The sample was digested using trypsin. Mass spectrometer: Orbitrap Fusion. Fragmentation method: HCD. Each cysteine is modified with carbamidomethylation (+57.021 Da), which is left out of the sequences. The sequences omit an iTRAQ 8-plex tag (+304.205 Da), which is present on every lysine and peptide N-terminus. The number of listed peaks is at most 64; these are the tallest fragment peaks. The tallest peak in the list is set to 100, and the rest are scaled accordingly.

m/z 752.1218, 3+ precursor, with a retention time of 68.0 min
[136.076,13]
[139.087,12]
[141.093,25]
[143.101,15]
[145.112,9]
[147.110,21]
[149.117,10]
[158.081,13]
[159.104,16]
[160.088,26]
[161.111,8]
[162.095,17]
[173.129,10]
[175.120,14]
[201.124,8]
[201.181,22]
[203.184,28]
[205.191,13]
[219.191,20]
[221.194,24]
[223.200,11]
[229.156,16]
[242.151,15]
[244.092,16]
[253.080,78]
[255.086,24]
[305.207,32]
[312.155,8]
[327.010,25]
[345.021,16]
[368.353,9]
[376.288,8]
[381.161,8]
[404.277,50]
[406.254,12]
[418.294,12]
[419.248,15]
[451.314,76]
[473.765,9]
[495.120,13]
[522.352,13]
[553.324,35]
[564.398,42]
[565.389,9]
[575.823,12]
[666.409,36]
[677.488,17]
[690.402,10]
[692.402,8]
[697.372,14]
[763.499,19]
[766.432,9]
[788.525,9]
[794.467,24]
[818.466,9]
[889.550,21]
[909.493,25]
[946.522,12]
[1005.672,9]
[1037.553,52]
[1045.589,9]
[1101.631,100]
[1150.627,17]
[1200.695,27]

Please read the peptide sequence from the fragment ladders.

Taking the precursor at m/z 752.1218 with its charge of 3+, we get a neutral mass of 2253.344 Da.

y series | from C-terminus | start H2O + H+ (19.018):
y1 451.314: +432.296 = K(+304.21)
y2 564.398: +113.084 = L/I
y3 677.488: +113.090 = L/I
y 1005.672: +328.184 = an open gap
From the last y ion to the intact peptide (MH+): 1248.68 = an open gap

Starting from a proton (1.007), the b series reads from the N-terminus:
b1 406.254: +405.247 = T with the terminal +304.21
b2 553.324: +147.070 = F
b3 666.409: +113.085 = L/I
b4 794.467: +128.058 = Q
b5 909.493: +115.026 = D
b6 1037.553: +128.060 = Q
b7 1150.627: +113.074 = L/I

Joining the ladders at b 1150.627 and y 1005.672: 99.06 = V

So far the sequence reads TFLQDQLV<gap 328.184>LLK, with masses in place of the unread parts. Each L may be isoleucine.

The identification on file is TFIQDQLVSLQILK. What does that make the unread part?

328.184: SLQ, 328.175 by calculation
Whole peptide: calculated 2253.356 Da, measured 2253.344.

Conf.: very high, 99%
Fragment annotation: 451.314 [y1], 564.398 [y2], 677.488 [y3], 1005.672 [y6], 406.254 [b1], 553.324 [b2], 666.409 [b3], 794.467 [b4], 909.493 [b5], 1037.553 [b6], 1150.627 [b7], 788.525 [y4-NH3]